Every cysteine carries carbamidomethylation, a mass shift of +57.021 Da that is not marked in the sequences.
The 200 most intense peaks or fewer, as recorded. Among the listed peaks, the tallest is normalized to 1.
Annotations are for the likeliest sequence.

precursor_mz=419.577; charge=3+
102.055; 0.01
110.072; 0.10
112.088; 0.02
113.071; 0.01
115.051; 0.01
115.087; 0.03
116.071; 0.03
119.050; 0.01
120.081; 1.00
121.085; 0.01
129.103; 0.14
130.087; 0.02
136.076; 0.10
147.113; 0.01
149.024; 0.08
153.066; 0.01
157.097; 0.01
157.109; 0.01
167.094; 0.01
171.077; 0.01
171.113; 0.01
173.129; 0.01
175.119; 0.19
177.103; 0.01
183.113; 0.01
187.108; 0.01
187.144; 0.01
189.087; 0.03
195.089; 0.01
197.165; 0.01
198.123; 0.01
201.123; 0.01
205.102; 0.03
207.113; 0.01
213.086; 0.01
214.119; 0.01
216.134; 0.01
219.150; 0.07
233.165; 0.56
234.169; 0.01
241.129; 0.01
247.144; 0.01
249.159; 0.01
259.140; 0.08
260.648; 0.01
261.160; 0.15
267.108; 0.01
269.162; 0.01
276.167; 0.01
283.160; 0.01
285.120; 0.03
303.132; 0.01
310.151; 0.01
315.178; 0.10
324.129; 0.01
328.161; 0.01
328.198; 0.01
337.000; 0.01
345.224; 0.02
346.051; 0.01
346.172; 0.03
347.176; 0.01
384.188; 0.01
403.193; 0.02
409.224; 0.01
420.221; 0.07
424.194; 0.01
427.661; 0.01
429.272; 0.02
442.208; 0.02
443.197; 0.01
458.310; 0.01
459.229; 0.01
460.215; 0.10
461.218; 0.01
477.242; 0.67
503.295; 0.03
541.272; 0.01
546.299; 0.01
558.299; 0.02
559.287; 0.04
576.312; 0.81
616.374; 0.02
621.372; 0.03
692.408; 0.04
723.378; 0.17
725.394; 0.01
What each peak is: 175.119 (y1 +R) | 345.224 (y3 +GI) | 458.310 (y4 +L) | 621.372 (y5 +Y) | 692.408 (y6 +A) | 283.160 (b5 2+) | 157.109 (y1-H2O) | 328.198 (y3-NH3) | 102.055 (E immonium) | 110.072 (H immonium) | 112.088 (R-NH3 immonium) | 136.076 (Y immonium)
Suggested sequence: KIEGHAYLGIR
Confidence: high
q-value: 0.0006 | From protein: Pyruvate, phosphate dikinase (HMPREF9195_01616, A0AA87NSD1) | Residues: 716-726

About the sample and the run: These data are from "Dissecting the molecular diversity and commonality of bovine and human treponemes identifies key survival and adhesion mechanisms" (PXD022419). Recorded for this sample: material: cell pellet. Cleaved with trypsin. Note that the instrument was Q Exactive.